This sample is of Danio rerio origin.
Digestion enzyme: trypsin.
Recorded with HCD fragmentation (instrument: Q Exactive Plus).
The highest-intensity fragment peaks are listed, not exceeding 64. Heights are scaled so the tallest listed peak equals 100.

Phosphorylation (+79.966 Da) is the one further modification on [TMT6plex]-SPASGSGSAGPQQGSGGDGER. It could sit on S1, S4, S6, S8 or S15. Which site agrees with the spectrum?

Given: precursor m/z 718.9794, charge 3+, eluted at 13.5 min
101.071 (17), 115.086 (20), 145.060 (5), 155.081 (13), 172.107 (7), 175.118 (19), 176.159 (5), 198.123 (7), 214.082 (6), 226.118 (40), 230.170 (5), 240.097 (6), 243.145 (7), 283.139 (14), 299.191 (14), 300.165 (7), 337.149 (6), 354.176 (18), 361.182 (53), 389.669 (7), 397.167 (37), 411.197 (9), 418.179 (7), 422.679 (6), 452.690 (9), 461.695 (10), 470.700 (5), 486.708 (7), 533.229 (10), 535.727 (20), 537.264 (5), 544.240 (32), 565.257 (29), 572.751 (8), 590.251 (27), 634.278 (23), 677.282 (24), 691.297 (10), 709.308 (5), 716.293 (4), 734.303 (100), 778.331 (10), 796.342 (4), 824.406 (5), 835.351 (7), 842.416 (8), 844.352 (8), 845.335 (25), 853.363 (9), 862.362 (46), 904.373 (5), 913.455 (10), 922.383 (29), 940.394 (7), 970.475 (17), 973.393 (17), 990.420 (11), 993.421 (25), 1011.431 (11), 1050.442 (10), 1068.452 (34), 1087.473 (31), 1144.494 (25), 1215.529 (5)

Site assignment: S1 ([TMT6plex]-S[Phospho]PASGSGSAGPQQGSGGDGER). Supporting ion data: b1 at 397.167 and b3 at 565.257. Fit: S1, not S4. Compatible with b1 at 397.167, b3 at 565.257 and b5 at 709.308: S1. Not compatible: S6. ion(s): b1 at 397.167, b3 at 565.257 and b7 at 853.363 | fits: S1 | does not fit: S8.

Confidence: confident
Peak annotations:
y1: 175.118
y3: 361.182
y5: 533.229
y6: 590.251
y7: 677.282
y8: 734.303
y9: 862.362
y10: 990.420
y11: 1087.473
y11(2+): 544.240
y12: 1144.494
y12(2+): 572.751
y13: 1215.529
b1: 397.167
b3: 565.257
b5: 709.308
b6: 796.342
b7: 853.363
b8: 940.394
b9: 1011.431
b10: 1068.452
y8-H2O: 716.293
y9-H2O: 844.352
y9-NH3: 845.335
y9-H2O(2+): 422.679
y10-NH3: 973.393
y10-H2O(2+): 486.708
y11-NH3(2+): 535.727
b4-H2O: 634.278
b5-H2O: 691.297
b6-H2O: 778.331
b7-H2O: 835.351
b8-H3PO4: 842.416
b8-H2O: 922.383
b9-H3PO4: 913.455
b9-H2O: 993.421
b10-H3PO4: 970.475
b10-H2O: 1050.442
a3: 537.264
int. SG: 145.060
int. GP: 155.081
int. PQ-CO: 198.123
int. PQ: 226.118
int. GPQ: 283.139
int. PQQ: 354.176
int. GPQQ: 411.197
immonium Q: 101.071
whole tag: 230.170